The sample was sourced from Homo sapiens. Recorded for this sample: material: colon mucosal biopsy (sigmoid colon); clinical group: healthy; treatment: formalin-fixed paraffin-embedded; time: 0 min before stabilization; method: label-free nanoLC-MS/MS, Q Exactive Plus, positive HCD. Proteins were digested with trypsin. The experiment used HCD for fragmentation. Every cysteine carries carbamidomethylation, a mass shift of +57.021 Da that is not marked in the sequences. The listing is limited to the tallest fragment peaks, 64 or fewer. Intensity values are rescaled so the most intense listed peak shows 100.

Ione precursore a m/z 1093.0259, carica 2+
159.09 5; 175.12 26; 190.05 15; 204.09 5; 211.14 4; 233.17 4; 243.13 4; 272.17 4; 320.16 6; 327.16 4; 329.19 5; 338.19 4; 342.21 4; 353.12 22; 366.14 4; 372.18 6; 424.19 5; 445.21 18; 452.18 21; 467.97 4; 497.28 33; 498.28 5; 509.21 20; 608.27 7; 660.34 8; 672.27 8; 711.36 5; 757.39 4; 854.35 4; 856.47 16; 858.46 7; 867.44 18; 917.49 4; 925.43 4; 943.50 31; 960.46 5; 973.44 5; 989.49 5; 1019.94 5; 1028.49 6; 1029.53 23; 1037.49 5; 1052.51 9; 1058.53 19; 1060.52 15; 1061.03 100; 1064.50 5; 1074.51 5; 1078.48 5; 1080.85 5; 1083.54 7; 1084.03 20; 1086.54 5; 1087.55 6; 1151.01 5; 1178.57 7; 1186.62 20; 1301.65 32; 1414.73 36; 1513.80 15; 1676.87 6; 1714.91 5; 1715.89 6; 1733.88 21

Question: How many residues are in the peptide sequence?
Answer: 19 residues long.

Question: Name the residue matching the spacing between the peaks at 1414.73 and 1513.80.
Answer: Taking the difference yields 99.07, in agreement with valine (V), residue mass 99.07.

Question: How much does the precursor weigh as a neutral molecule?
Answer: Take the m/z, subtract 1.00728, multiply what remains by 2, and you get 2184.037 Da.

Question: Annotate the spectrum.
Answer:
ion	m/z
y(1)	175.12
y(5)	497.28
y(6)	660.34
y(8)	856.47
y(9)	943.50
y(10)	1058.53
y(11)	1186.62
y(12)	1301.65
y(13)	1414.73
y(14)	1513.80
y(15)	1676.87
y(16)	1733.88
y(16)++	867.44
b(1)	190.05
b(2)	353.12
b(3)	452.18
b(4)	509.21
b(5)	672.27
b(4)-CH4SO	445.21
b(5)-CH4SO	608.27
b(10)-CH4SO	1178.57
a(3)	424.19
parent-CH4SO++	1061.03
parent-H2O++	1084.03
internal-YVG	320.16

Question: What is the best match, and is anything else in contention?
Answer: (ac)-M(ox)YVGYVLDKDSPVYPGPAR
Conf.: 90%